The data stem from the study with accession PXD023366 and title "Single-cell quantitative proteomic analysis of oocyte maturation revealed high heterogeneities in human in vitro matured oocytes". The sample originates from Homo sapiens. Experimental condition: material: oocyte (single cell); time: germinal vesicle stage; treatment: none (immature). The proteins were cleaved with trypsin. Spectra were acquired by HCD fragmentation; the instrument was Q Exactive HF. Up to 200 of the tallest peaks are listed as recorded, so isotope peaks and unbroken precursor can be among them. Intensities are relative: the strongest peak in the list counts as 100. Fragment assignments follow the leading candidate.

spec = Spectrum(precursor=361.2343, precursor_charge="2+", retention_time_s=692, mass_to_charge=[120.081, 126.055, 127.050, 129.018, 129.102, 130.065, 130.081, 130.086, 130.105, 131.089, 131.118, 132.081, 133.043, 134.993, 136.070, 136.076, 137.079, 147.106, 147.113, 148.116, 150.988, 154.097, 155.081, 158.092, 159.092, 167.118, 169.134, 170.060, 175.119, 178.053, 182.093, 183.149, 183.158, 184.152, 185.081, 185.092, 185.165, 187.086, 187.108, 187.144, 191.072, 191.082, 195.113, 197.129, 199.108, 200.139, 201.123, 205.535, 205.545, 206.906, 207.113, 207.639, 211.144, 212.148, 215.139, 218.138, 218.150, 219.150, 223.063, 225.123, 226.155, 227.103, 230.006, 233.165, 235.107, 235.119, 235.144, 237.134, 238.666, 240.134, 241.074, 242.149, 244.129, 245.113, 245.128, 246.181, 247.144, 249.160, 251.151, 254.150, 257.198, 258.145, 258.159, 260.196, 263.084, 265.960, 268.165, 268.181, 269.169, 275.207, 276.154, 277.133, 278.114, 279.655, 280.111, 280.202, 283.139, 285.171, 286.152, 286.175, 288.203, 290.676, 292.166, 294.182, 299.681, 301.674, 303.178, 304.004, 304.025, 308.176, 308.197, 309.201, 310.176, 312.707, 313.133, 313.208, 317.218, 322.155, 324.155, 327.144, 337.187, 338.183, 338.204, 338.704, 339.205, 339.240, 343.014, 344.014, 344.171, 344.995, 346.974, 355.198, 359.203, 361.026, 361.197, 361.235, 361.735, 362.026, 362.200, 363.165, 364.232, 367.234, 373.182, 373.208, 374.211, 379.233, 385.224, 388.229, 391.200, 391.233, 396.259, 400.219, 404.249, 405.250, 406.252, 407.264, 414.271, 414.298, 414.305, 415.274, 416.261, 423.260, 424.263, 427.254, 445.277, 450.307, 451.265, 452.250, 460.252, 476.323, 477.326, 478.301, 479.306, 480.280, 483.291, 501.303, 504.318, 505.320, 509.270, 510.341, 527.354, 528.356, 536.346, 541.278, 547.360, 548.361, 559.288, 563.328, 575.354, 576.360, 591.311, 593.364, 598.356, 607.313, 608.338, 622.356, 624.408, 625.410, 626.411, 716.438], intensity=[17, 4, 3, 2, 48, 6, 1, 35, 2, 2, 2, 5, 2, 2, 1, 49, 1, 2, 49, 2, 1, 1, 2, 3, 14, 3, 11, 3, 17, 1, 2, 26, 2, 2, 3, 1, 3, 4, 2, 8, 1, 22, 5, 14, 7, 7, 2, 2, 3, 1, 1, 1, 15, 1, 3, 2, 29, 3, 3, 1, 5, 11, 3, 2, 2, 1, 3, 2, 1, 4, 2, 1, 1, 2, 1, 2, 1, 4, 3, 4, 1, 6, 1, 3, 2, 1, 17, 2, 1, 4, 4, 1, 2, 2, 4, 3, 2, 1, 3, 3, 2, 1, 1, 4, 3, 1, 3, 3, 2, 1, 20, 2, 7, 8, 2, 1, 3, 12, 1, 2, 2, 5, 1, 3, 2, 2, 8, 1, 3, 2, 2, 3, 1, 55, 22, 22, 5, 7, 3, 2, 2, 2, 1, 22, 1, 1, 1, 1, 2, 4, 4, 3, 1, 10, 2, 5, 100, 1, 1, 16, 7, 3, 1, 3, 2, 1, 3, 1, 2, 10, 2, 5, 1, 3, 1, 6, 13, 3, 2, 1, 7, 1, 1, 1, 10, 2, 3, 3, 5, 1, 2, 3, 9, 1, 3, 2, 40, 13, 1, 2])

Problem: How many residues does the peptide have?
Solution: It has 7 residues.

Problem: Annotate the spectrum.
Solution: y1 +K 147.113, y2 +A 218.150, y3 +V 317.218, y4 +P 414.271, y4 2+ 207.639, y5 +I 527.354, y6 +P 624.408, y6 2+ 312.707, b2 +PP 195.113, b3 +I 308.197, b4 +P 405.250, b5 +V 504.318, b6 +A 575.354, y1-H2O 129.102, y1-NH3 130.086, y2-H2O 200.139, y2-NH3 201.123, y4-H2O 396.259, a2 167.118, a3 280.202, a5 476.323, a6 547.360, precursor 2+ 361.235, internal PVA 268.165, internal PIPV 407.264, internal PIPVA 478.301, y1-NH3 M+1 131.089, y1 M+1 148.116, internal PVA M+1 269.169, b3 M+1 309.201, y6 2+ M+1 313.208, precursor 2+ M+1 361.735, b4 M+1 406.252, y4 M+1 415.274, a5 M+1 477.326, internal PIPVA M+1 479.306, b5 M+1 505.320, y5 M+1 528.356, a6 M+1 548.361, b6 M+1 576.360, y6 M+1 625.410, y6 M+2 626.411

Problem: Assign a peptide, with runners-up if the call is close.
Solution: PPIPVAK (near certain, 99%)

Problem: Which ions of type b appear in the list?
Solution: b2, b3, b4, b5 and b6.

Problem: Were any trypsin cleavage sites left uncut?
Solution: No, none.